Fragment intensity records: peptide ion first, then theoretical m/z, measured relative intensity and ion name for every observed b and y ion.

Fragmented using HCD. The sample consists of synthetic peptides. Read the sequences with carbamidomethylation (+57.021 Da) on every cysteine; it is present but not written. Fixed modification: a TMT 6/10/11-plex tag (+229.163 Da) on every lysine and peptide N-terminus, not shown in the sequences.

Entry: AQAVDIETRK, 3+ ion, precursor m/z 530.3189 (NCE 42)
266.692 3 y2++
301.207 26 b1
317.216 76 y3++
376.276 73 y1
381.737 3 y4++
429.266 39 b2
438.279 100 y5++
495.793 3 y6++
500.303 49 b3
545.327 4 y7++
580.845 5 y8++
599.371 20 b4
633.424 3 y3
644.875 12 y9++
714.398 94 b5
827.482 8 b6
875.551 6 y5
956.525 8 b7
990.578 5 y6
1160.684 6 y8

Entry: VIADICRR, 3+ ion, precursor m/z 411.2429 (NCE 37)
166.114 3 y2++
175.119 77 y1
246.129 6 y3++
302.671 100 y4++
329.239 73 b1
331.220 2 y2
360.185 3 y5++
395.703 4 y6++
442.323 56 b2
452.245 17 y7++
491.251 8 y3
513.360 27 b3
529.305 4 b7++
604.335 5 y4
628.387 96 b4
719.362 3 y5
741.471 4 b5
790.399 4 y6
903.483 3 y7

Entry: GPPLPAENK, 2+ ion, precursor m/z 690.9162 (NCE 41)
287.192 50 b1
376.276 16 y1
384.244 20 b2
394.229 11 y5++
450.771 1 y6++
481.297 3 b3
490.319 25 y2
547.824 20 y8++
594.381 37 b4
619.361 11 y3
690.398 14 y4
691.434 11 b5
762.471 2 b6
787.451 100 y5
891.514 6 b7
900.535 8 y6
997.588 16 y7
1005.557 4 b8
1094.641 25 y8

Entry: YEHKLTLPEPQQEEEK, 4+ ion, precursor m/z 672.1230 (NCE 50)
330.171 38 b3++
339.536 25 b4+++
376.276 91 y1
377.231 6 b5+++
393.234 35 b1
410.913 3 b6+++
505.318 51 y2
508.800 93 b4++
522.276 100 b2
565.342 51 b5++
615.866 42 b6++
634.361 42 y3
659.335 31 b3
672.408 16 b7++
720.934 3 b8++
763.404 24 y4
785.456 4 b9++
891.462 9 y5
1016.593 6 b4
1129.677 4 b5

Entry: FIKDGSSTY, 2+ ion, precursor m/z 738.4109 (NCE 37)
182.081 4 y1
283.129 3 y2
377.239 28 b1
481.807 100 b4++
490.323 16 b2
510.318 4 b5++
553.834 8 b6++
597.350 9 b7++
647.874 7 b8++
962.608 3 b4
986.499 10 y7
1099.583 8 y8
1106.661 1 b6

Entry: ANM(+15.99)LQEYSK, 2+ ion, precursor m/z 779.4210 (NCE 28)
301.207 88 b1
376.276 54 y1
415.250 50 b2
463.308 83 y2
562.286 29 b3
626.371 100 y3
629.321 7 y8++
675.370 40 b4
755.414 69 y4
803.428 29 b5
883.472 59 y5
932.471 38 b6
996.556 27 y6
1095.534 15 b7
1143.592 9 y7
1182.566 10 b8
1257.635 11 y8

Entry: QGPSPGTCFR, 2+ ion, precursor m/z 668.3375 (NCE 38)
175.119 47 y1
322.187 12 y2
358.229 100 b1
369.174 2 y6++
415.250 44 b2
482.218 6 y3
512.303 5 b3
583.266 3 y4
599.335 71 b4
640.287 4 y5
737.340 30 y6
753.409 13 b6
824.372 5 y7
854.457 16 b7
921.425 28 y8
978.446 67 y9
1014.488 12 b8